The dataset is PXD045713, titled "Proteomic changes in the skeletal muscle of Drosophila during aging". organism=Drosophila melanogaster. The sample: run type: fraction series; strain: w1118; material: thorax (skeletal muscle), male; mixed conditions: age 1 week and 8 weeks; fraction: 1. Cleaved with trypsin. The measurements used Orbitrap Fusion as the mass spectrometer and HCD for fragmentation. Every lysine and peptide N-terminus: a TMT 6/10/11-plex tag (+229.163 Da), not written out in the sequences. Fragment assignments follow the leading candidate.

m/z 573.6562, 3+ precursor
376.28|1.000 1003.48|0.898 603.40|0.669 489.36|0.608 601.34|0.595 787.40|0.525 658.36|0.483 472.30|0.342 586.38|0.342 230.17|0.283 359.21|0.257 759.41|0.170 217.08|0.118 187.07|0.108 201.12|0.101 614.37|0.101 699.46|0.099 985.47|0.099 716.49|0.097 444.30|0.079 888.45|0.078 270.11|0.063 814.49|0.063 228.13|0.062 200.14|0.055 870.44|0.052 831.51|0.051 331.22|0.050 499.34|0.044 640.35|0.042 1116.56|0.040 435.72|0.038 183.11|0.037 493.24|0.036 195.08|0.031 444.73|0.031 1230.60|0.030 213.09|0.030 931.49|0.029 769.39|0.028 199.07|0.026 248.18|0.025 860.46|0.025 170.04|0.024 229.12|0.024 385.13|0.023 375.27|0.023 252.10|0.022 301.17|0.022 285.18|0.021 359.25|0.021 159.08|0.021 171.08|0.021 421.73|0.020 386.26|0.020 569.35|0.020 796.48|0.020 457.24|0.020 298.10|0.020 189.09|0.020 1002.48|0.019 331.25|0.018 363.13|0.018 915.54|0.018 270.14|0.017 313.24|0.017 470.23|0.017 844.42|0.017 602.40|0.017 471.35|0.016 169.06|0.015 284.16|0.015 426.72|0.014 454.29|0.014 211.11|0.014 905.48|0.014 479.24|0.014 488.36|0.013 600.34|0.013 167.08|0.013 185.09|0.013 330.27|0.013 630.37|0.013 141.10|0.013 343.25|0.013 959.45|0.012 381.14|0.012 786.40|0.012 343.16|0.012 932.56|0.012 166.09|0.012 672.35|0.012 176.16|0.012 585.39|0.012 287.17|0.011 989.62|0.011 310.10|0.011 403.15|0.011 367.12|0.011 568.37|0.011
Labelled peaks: 376.28 [y1 +K]; 489.36 [y2 +L]; 603.40 [y3 +N]; 716.49 [y4 +L]; 831.51 [y5 +D]; 932.56 [y6 +T]; 359.21 [b1 +E]; 472.30 [b2 +I]; 601.34 [b3 +E]; 658.36 [b4 +G]; 787.40 [b5 +E]; 888.45 [b6 +T]; 1003.48 [b7 +D]; 1116.56 [b8 +L]; 1230.60 [b9 +N]; 359.25 [y1-NH3]; 471.35 [y2-H2O]; 585.39 [y3-H2O]; 586.38 [y3-NH3]; 699.46 [y4-NH3]; 814.49 [y5-NH3]; 915.54 [y6-NH3]; 454.29 [b2-H2O]; 640.35 [b4-H2O]; 769.39 [b5-H2O]; 870.44 [b6-H2O]; 985.47 [b7-H2O]; 331.22 [a1]; 444.30 [a2]; 630.37 [a4]; 759.41 [a5]; 860.46 [a6]; 159.08 [int(EG-CO)]; 169.06 [int(EG-H2O)]; 187.07 [int(EG)]; 189.09 [int(TD-CO)]; 199.07 [int(TD-H2O)]; 200.14 [int(LN-CO)]; 201.12 [int(DL-CO)]; 217.08 [int(TD)]; 228.13 [int(LN)]; 229.12 [int(DL)]; 343.16 [int(DLN)]; 403.15 [int(GETD)]; 230.17 [cleaved tag]
Leading candidate: EIEGETDLNLK 0.99
PTMs: only the fixed ones | Monoisotopic mass: 1717.9504 Da | Precursor error: -2.1 ppm | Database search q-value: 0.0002 | Measured neutral mass: 1717.947 Da